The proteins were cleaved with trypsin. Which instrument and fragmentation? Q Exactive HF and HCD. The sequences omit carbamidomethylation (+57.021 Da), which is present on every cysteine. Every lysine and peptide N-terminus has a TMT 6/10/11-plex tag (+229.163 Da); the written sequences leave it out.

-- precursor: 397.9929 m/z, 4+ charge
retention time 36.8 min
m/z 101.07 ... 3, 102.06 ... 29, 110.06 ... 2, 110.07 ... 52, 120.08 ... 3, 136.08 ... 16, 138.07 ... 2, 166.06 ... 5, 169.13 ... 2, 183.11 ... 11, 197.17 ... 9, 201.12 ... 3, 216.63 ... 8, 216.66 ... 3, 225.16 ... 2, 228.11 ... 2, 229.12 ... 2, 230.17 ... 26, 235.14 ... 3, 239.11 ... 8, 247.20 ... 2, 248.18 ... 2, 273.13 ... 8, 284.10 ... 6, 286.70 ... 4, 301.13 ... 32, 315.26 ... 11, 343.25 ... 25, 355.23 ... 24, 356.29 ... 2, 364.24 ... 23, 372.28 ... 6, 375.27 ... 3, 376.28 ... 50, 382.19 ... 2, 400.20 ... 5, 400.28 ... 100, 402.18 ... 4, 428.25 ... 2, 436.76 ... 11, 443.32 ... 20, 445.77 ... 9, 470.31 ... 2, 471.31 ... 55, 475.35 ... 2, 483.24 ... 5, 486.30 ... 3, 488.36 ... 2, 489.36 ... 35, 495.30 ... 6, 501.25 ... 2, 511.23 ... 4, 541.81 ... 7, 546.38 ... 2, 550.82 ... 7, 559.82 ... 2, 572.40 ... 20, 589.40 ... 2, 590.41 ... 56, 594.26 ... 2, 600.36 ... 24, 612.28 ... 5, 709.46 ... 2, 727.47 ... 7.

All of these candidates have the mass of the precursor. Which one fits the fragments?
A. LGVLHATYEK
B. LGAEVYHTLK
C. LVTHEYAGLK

Candidate B.

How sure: near certain
Interpreted peaks: [(102.06, "immonium E"), (110.07, "immonium H"), (136.08, "immonium Y"), (201.12, "int EV-CO"), (229.12, "int EV"), (230.17, "cleaved tag"), (239.11, "int HT"), (273.13, "int YH-CO"), (286.70, "y3-H2O²⁺"), (301.13, "int YH"), (315.26, "a1"), (343.25, "b1"), (355.23, "y4-H2O²⁺"), (364.24, "y4²⁺"), (372.28, "a2"), (376.28, "y1"), (400.28, "b2"), (402.18, "int YHT"), (436.76, "y5-H2O²⁺"), (443.32, "a3"), (445.77, "y5²⁺"), (471.31, "b3"), (486.30, "y6-H2O²⁺"), (489.36, "y2"), (495.30, "y6²⁺"), (501.25, "int VYHT"), (550.82, "y7-H2O²⁺"), (559.82, "y7²⁺"), (572.40, "y3-H2O"), (590.41, "y3"), (600.36, "b4"), (709.46, "y4-H2O"), (727.47, "y4")]